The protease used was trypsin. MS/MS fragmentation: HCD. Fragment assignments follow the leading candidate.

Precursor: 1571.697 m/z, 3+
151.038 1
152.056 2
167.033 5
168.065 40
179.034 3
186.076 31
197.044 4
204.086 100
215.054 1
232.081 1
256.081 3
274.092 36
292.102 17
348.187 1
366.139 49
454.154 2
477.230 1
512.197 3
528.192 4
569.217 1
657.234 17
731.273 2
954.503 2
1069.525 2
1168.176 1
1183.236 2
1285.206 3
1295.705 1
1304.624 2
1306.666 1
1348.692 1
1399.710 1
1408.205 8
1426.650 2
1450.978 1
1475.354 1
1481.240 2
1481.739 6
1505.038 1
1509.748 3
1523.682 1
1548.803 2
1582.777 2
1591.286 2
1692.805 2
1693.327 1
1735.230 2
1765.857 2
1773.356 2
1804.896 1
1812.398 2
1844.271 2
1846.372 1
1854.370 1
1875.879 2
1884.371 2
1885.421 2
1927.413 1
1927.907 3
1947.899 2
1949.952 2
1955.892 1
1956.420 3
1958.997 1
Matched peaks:
ox HexNAc-2H2O	168.07
ox HexNAc-H2O	186.08
ox HexNAc	204.09
ox NeuAc-H2O	274.09
ox NeuAc	292.10
y3	348.19
ox HexHexNAc	366.14
y4	477.23
ox HexHexNAcFuc	512.20
ox Hex2HexNAc	528.19
ox HexHexNAcNeuAc	657.23
y8	954.50
y9	1069.53
y11	1295.71
Y0^2	1306.67
Y1^2	1408.21
Y1+Fuc^2	1481.24
Y1+Fuc^2+i	1481.74
Y2^2	1509.75
Y2+Fuc^2	1582.78
Interpretation: AFEN(+2100.76)VTDLQWLILDHNLLENSK - strong
Modified residues: an N-glycan of composition HexNAc5Hex4Fuc1NeuAc1 on N4; Chemical formula: C199H314N36O94; Monoisotopic mass: 4712.0897 Da; Matched intensity: 80%; Precursor neutral mass: 4712.069 Da; Order not shown by the fragments: A1-L11, H15-L18, N20-K22